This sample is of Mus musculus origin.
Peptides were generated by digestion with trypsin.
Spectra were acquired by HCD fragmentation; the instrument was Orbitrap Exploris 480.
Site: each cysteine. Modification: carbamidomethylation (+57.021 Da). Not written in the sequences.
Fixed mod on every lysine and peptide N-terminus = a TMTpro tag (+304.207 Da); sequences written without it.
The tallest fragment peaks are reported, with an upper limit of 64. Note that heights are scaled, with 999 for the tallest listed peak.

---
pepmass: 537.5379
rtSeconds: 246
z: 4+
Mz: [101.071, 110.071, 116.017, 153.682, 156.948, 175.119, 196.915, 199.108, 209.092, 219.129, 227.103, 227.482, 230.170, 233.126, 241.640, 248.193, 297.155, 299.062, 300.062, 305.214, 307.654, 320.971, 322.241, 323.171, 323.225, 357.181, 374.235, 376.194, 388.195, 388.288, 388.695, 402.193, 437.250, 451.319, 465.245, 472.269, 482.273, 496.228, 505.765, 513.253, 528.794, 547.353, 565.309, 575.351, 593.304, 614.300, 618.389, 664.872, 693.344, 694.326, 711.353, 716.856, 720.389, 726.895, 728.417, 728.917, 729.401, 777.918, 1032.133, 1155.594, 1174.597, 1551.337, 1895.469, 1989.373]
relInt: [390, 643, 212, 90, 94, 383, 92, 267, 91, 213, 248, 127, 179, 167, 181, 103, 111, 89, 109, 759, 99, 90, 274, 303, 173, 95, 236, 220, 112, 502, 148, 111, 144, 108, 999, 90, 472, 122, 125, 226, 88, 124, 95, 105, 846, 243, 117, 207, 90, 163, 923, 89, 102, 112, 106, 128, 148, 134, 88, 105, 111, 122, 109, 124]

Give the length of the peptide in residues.
13 residues in total.

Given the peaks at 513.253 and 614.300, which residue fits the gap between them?
The gap comes to 101.047. The residue that fits is threonine (T), residue mass 101.048.

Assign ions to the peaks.
175.119 y1 +R, 376.194 y3 +SN, 513.253 y4 +H, 614.300 y5 +T, 307.654 y5++, 711.353 y6 +P, 664.872 y9++ +ANK, 777.918 y11++ +PE, 465.245 b1 +C, 593.304 b2 +Q, 496.228 y4-NH3, 693.344 y6-H2O, 694.326 y6-NH3, 720.389 y10-H2O++, 437.250 a1, 565.309 a2, 199.108 int PT, 209.092 int PE-H2O, 227.103 int PE, 547.353 int NK, 618.389 int ANK, 101.071 Q immonium, 110.071 H immonium, 305.214 whole tag

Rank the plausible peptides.
CQPEANKPTHSNR
Confidence in the match: firm

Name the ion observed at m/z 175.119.
Peak at m/z 175.119, assigned y1: the last residue (R), charge 1+.

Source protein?
La ribonucleoprotein 1B (Larp1b, F6U5V1), residues 308 to 320.

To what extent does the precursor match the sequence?
Theory gives m/z 537.5372; the error is then +1.2 ppm.

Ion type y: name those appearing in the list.
y1, y3, y4, y5, y6, y9 and y11.